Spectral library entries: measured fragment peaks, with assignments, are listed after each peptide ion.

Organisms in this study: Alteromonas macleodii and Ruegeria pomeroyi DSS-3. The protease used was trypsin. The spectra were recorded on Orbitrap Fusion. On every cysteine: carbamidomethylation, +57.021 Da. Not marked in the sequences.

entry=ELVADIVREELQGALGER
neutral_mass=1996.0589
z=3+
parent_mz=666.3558
| Ion m/z | RelativeIntensity | ion |
| :-: | :-: | :-: |
| 155.08 | 6 |  |
| 157.13 | 14 | int(AL-CO) |
| 158.09 | 15 | y1-NH3 |
| 159.09 | 5 |  |
| 169.13 | 6 |  |
| 171.11 | 19 | int(VA) |
| 173.09 | 11 |  |
| 175.12 | 67 | y1 |
| 183.11 | 5 |  |
| 183.15 | 30 |  |
| 185.13 | 11 | int(AL) |
| 185.16 | 6 |  |
| 187.07 | 11 | int(AD) |
| 187.14 | 6 |  |
| 189.09 | 5 |  |
| 197.13 | 35 |  |
| 200.10 | 6 |  |
| 201.12 | 21 | int(DI-CO) |
| 211.14 | 19 |  |
| 215.14 | 96 | a2 |
| 217.08 | 5 |  |
| 225.12 | 24 | b2-H2O |
| 226.12 | 5 |  |
| 228.13 | 7 |  |
| 229.12 | 20 | int(DI) |
| 240.13 | 6 |  |
| 242.15 | 26 | int(LQ) |
| 243.13 | 57 | b2 |
| 244.09 | 5 |  |
| 246.16 | 18 |  |
| 272.17 | 6 |  |
| 274.19 | 53 |  |
| 286.14 | 16 | int(VAD) |
| 290.14 | 5 |  |
| 296.20 | 12 |  |
| 300.16 | 12 | int(ADI) |
| 324.19 | 26 | b3-H2O |
| 340.19 | 14 |  |
| 361.18 | 16 | y3 |
| 403.23 | 13 |  |
| 457.70 | 10 |  |
| 460.29 | 13 |  |
| 474.27 | 13 | y4 |
| 488.21 | 6 |  |
| 493.22 | 19 |  |
| 510.26 | 7 | b5-H2O |
| 516.31 | 13 |  |
| 545.30 | 15 | y5 |
| 573.34 | 20 |  |
| 579.29 | 6 |  |
| 597.29 | 5 |  |
| 602.32 | 42 | y6 |
| 629.40 | 13 |  |
| 629.83 | 11 |  |
| 661.36 | 11 |  |
| 673.39 | 14 |  |
| 678.87 | 25 | y12^2 |
| 691.86 | 16 |  |
| 700.29 | 20 |  |
| 700.87 | 13 |  |
| 701.37 | 16 |  |
| 720.38 | 5 |  |
| 730.39 | 20 | y7 |
| 735.40 | 52 | y13^2 |
| 742.38 | 6 |  |
| 743.44 | 42 |  |
| 758.44 | 30 |  |
| 766.39 | 13 |  |
| 766.89 | 12 |  |
| 777.39 | 20 |  |
| 778.38 | 5 |  |
| 786.48 | 5 |  |
| 787.44 | 5 |  |
| 792.92 | 55 | y14^2 |
| 806.94 | 12 |  |
| 807.44 | 16 |  |
| 814.48 | 30 |  |
| 815.48 | 12 |  |
| 819.94 | 9 |  |
| 828.44 | 100 | y15^2 |
| 843.47 | 11 | y8 |
| 871.54 | 18 |  |
| 871.93 | 10 |  |
| 877.97 | 83 | y16^2 |
| 880.44 | 12 |  |
| 880.94 | 14 |  |
| 892.44 | 19 |  |
| 912.50 | 12 |  |
| 913.54 | 18 |  |
| 914.38 | 21 |  |
| 915.38 | 6 |  |
| 970.59 | 11 |  |
| 985.42 | 44 |  |
| 993.45 | 6 |  |
| 1025.51 | 6 |  |
| 1084.48 | 26 |  |
| 1098.64 | 11 |  |
| 1111.64 | 11 |  |
| 1136.59 | 11 | b10-H2O |
| 1240.63 | 5 | y11-NH3 |
Reliability: high, 90%

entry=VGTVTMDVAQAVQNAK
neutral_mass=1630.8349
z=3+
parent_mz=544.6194
| Ion m/z | RelativeIntensity | ion |
| :-: | :-: | :-: |
| 155.08 | 6 |  |
| 155.12 | 6 |  |
| 157.10 | 17 | b2 |
| 157.13 | 7 |  |
| 158.09 | 5 |  |
| 159.08 | 7 | int(GT) |
| 171.11 | 11 | int(VA) |
| 173.13 | 19 |  |
| 175.12 | 30 |  |
| 183.08 | 12 |  |
| 183.11 | 9 |  |
| 185.16 | 14 |  |
| 187.11 | 13 | int(DV-CO) |
| 187.14 | 6 |  |
| 191.12 | 10 |  |
| 199.18 | 10 |  |
| 200.10 | 28 | int(AQ) |
| 201.12 | 64 | y2-NH3 |
| 205.10 | 10 | int(TM-CO) |
| 212.14 | 8 |  |
| 215.10 | 7 | int(DV) |
| 215.14 | 7 |  |
| 218.15 | 13 | y2 |
| 219.11 | 13 |  |
| 226.08 | 6 |  |
| 228.13 | 13 | int(VQ) |
| 229.12 | 24 |  |
| 233.10 | 8 | int(TM) |
| 240.13 | 35 | b3-H2O |
| 243.11 | 12 | int(QN) |
| 247.07 | 10 | int(MD) |
| 254.15 | 6 |  |
| 258.14 | 20 | b3 |
| 271.14 | 8 | int(AQA) |
| 280.16 | 6 | y5^2 |
| 282.14 | 5 |  |
| 286.14 | 6 | int(DVA) |
| 290.15 | 8 |  |
| 299.17 | 13 | int(VAQ) |
| 311.21 | 18 |  |
| 314.14 | 12 | int(QNA) |
| 315.17 | 13 | y3-NH3 |
| 329.22 | 7 | a4 |
| 332.19 | 42 | y3 |
| 339.20 | 18 | b4-H2O |
| 341.18 | 12 |  |
| 342.18 | 9 | int(VQN) |
| 346.14 | 6 | int(MDV) |
| 348.12 | 30 | int(TMD) |
| 357.21 | 10 | b4 |
| 359.19 | 6 | int(GTVT) |
| 370.71 | 25 |  |
| 376.19 | 11 |  |
| 398.20 | 8 |  |
| 413.21 | 7 | int(AVQN) |
| 419.20 | 5 |  |
| 422.24 | 8 |  |
| 425.21 | 9 |  |
| 426.20 | 9 |  |
| 440.25 | 14 | b5-H2O |
| 442.24 | 21 | y4-H2O |
| 443.22 | 38 | y4-NH3 |
| 447.18 | 12 |  |
| 454.22 | 5 |  |
| 458.26 | 5 | b5 |
| 460.25 | 44 | y4 |
| 472.22 | 6 |  |
| 483.25 | 8 |  |
| 484.25 | 14 |  |
| 500.28 | 26 |  |
| 530.23 | 6 |  |
| 559.32 | 72 | y5 |
| 571.32 | 21 |  |
| 587.25 | 9 |  |
| 595.28 | 9 |  |
| 601.80 | 7 |  |
| 613.33 | 6 | y6-NH3 |
| 630.36 | 100 | y6 |
| 642.36 | 44 |  |
| 653.34 | 5 |  |
| 658.32 | 6 |  |
| 659.31 | 5 |  |
| 668.30 | 9 |  |
| 686.32 | 35 | b7-H2O |
| 702.83 | 17 |  |
| 704.33 | 35 | b7 |
| 713.39 | 28 |  |
| 740.41 | 9 |  |
| 741.39 | 46 | y7-NH3 |
| 757.36 | 7 |  |
| 758.42 | 38 | y7 |
| 785.38 | 26 | b8-H2O |
| 794.42 | 5 |  |
| 803.39 | 7 | b8 |
| 812.42 | 11 | y8-NH3 |
| 829.45 | 33 | y8 |
| 856.42 | 7 | b9-H2O |
| 860.46 | 24 |  |
| 928.51 | 5 | y9 |
| 1043.55 | 9 | y10 |
Reliability: very high, 99%